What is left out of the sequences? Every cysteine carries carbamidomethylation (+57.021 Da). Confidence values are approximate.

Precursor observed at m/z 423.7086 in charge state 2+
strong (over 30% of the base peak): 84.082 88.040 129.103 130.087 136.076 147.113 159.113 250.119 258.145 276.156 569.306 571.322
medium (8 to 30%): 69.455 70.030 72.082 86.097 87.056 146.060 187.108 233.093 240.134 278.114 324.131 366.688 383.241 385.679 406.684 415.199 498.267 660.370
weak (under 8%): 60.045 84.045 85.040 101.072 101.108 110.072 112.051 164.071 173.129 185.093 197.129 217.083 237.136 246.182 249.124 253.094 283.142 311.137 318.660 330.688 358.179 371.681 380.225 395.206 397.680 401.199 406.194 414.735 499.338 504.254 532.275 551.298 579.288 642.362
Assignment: NYADHVK, 99%
Molecular formula: C37H55N11O12
Calculated mass: 845.4032 Da
Mass error: -0.6 ppm
Share of listed intensity explained: 53%
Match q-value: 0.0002
Organism: Mus musculus
Neutral mass: 845.403 Da
Order not fixed by the main ion series: none
Assignments:
72.082 Imm-V
84.082 Imm-K-17
87.056 a1
88.040 Imm-D
101.108 Imm-K
110.072 Imm-H
129.103 y1-18
130.087 y1-17
136.076 Imm-Y
147.113 y1
237.136 internal HV
246.182 y2
250.119 a2
253.094 internal DH
278.114 b2
324.131 internal ADH
358.179 y6-17^2
366.688 y6^2
383.241 y3
415.199 precursor-17^2
498.267 y4
551.298 y5-18
569.306 y5

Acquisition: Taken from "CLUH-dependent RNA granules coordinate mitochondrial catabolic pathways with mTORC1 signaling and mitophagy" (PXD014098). The material is from Mus musculus. The sample: material: primary hepatocytes; genotype: liver-specific Cluh knockout. Digestion: trypsin. Instrument: Q Exactive, HCD.